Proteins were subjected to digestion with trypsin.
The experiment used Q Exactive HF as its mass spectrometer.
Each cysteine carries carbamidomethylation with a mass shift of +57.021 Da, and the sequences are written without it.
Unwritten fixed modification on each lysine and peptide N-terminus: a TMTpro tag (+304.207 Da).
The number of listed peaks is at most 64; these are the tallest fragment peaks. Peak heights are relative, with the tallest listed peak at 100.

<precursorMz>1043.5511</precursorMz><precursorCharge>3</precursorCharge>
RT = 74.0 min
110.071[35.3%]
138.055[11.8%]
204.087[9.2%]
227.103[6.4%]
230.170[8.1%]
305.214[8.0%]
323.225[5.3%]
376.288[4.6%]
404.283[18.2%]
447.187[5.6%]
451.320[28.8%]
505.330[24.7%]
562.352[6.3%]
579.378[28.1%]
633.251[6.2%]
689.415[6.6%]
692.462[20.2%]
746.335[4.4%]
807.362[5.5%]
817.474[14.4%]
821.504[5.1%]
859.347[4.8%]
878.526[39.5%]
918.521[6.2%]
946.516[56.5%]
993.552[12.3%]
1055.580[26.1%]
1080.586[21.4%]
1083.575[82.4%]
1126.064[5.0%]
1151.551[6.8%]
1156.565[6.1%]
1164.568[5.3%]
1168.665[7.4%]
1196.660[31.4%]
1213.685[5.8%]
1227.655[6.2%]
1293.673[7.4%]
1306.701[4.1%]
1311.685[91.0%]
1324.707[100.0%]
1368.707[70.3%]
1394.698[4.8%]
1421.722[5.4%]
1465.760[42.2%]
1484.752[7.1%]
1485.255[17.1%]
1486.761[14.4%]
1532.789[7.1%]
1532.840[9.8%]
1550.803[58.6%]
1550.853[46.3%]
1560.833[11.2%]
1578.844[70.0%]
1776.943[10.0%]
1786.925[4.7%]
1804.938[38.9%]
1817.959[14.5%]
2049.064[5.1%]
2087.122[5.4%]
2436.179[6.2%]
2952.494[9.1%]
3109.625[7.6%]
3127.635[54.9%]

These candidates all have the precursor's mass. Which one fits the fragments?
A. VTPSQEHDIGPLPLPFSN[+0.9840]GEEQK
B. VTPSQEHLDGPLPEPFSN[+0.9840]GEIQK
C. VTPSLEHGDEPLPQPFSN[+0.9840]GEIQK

The answer is B. b and y ions matched in the spectrum: 14 for A, 25 for B and 15 for C.

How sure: 0.99
Assignments:
110.071: Imm-H
227.103: internal PE
305.214: tag ion
376.288: a1
404.283: b1
447.187: internal PFSN[+0.9840]
451.320: y1
505.330: b2
562.352: y2-NH3
579.378: y2
633.251: internal PFSN[+0.9840]GE
689.415: b4
692.462: y3
817.474: b5
821.504: y4
878.526: y5
918.521: a6
946.516: b6
993.552: y6
1055.580: a7
1080.586: y7
1083.575: b7
1126.064: b18++
1168.665: a8
1196.660: b8
1227.655: y8
1293.673: b9-H2O
1306.701: y9-H2O
1311.685: b9
1324.707: y9
1368.707: b10
1465.760: b11
1532.789: y11-H2O
1550.803: y11
1550.853: a12
1560.833: b12-H2O
1578.844: b12
1776.943: a14
1786.925: b14-H2O
1804.938: b14
1817.959: y14
2049.064: b16